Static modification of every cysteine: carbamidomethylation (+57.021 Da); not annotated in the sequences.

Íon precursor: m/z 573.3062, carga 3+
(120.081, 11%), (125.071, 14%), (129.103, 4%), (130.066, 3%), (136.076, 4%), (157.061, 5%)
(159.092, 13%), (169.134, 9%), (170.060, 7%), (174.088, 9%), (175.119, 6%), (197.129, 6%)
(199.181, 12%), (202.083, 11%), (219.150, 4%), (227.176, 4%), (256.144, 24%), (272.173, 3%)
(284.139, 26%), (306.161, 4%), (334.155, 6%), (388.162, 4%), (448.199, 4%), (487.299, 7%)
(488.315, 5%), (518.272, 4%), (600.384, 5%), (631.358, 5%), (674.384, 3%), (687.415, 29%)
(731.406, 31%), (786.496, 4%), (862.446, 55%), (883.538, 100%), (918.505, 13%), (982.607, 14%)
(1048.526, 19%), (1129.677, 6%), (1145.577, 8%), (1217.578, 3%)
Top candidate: NSSNWFVPVSISKPR [very high, 99%]
Molecular formula: C78H120N22O22 | Calculated mass: 1716.8948 Da | Precursor error: +1.2 ppm | Bond coverage: 9 of 14 | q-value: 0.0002 | Protein's organism: Trypanosoma brucei | Observed mass: 1716.897 Da
Fragment matches: 120.08 -> immonium F, 159.09 -> immonium W, 169.13 -> int(VP-CO), 174.09 -> a2, 175.12 -> y1, 197.13 -> int(VP), 202.08 -> b2, 272.17 -> y2, 306.16 -> int(WF-CO), 334.16 -> int(WF), 388.16 -> int(SNW), 448.20 -> int(NWF), 487.30 -> y4, 600.38 -> y5, 687.42 -> y6, 883.54 -> y8, 982.61 -> y9, 1129.68 -> y10

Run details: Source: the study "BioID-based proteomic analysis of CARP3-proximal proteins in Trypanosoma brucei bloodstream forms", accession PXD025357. The sample comes from Trypanosoma brucei. Experimental condition: material: cells; time: bloodstream form. Digestion was done with trypsin. Run on Q Exactive. Charge deconvolution was applied to those fragments whose charge was readable.